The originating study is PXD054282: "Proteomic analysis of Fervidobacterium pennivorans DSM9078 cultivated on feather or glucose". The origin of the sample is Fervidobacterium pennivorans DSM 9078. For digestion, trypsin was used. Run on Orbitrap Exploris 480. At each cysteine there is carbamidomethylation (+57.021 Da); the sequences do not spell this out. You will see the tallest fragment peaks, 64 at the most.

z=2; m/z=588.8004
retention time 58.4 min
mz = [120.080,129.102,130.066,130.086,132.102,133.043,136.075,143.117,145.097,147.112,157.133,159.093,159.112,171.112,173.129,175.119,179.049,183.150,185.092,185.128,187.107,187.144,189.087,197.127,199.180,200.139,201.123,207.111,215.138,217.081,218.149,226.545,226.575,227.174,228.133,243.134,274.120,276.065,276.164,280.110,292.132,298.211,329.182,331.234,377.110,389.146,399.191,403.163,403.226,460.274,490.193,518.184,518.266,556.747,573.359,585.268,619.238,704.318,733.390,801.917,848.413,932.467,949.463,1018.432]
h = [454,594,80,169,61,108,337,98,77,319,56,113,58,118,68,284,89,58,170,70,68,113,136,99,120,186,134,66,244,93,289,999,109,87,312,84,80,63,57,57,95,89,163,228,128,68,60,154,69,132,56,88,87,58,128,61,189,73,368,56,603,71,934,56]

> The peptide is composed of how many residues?
It has 11 residues.

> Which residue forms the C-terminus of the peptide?
Lysine (K)

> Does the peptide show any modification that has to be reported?
Modifications to report: none.

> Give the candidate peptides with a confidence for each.
GGITDCLEIAK (99%)

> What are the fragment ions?
- y1-H2O, 129.102
- y1-NH3, 130.086
- imm C(cam), 133.043
- y1, 147.112
- a3, 200.139
- y2-NH3, 201.123
- y2, 218.149
- b3, 228.133
- b4, 329.182
- y3, 331.234
- TDC internal, 377.110
- DCL internal, 389.146
- CLE internal, 403.163
- y4, 460.274
- ITDC internal, 490.193
- y5, 573.359
- y6, 733.390
- y7, 848.413
- y8, 949.463

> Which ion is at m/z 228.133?
m/z 228.133, ion b3, the first 3 residues (GGI), charge 1+.